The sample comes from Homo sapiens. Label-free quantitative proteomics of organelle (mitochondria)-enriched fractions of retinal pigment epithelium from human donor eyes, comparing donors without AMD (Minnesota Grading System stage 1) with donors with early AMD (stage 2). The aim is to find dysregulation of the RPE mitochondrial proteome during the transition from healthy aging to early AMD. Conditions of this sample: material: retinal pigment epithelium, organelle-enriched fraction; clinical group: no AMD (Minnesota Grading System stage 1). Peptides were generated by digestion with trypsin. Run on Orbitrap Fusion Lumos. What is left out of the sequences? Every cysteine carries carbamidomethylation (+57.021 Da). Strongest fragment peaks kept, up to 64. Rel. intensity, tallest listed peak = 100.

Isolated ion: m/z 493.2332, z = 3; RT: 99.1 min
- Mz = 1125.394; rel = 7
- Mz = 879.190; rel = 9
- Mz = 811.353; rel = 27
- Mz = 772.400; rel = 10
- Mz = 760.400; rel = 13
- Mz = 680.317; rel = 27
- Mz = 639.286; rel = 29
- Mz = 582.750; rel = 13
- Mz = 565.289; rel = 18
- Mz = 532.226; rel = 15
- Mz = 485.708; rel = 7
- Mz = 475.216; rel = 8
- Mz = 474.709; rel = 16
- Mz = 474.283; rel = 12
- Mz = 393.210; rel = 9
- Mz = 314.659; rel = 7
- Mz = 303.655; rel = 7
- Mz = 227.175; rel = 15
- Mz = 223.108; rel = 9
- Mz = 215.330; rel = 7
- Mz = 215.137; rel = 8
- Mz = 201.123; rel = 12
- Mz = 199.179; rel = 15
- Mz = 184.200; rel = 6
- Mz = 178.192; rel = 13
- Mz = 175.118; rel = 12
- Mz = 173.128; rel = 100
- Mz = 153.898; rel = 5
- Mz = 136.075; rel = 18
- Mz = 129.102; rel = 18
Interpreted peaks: y1 175.118 | y4 565.289 | y5 680.317 | y6 811.353 | y7 2+ 474.709 | y8 2+ 532.226 | y9 2+ 582.750 | y10 2+ 639.286 | b2 201.123 | a2 173.128 | int LL-CO 199.179 | int LT 215.137 | int LL 227.175
Top candidate: SLLTDHMDFWGR
Estimated confidence: 99%
Formula: C66H96N18O19S
Calculated mass: 1476.6820 Da
Share of listed intensity explained: 65%
Bond coverage: 8 of 11
Order not fixed by the main ion series: S1-L2, F9-G11